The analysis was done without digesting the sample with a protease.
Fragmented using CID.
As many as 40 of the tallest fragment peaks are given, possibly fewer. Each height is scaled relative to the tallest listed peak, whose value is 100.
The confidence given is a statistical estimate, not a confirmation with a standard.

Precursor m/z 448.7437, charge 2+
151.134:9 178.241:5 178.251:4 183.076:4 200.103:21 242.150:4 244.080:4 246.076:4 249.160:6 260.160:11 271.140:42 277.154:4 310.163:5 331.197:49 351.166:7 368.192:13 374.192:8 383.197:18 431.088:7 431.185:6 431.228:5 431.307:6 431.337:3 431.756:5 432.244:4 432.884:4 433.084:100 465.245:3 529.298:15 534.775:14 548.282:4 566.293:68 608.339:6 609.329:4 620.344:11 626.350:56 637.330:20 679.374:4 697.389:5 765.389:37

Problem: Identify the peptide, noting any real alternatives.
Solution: AQAPPTAQL [confident]

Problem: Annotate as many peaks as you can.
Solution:
mz,ion
566.293,b6
626.350,y6
331.197,y3
271.140,b3
765.389,b8
200.103,b2
637.330,b7
529.298,y5
368.192,b4
260.160,y2
351.166,b4-NH3
608.339,y6-H2O
697.389,y7
183.076,b2-NH3
242.150,y2-H2O
609.329,y6-NH3
548.282,b6-H2O
432.244,y4
679.374,y7-H2O
465.245,b5

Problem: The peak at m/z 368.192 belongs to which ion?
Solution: m/z 368.192 is labelled b4, which refers to the first 4 residues (AQAP), charge 1+.

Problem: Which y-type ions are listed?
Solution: y2, y3, y4, y5, y6 and y7.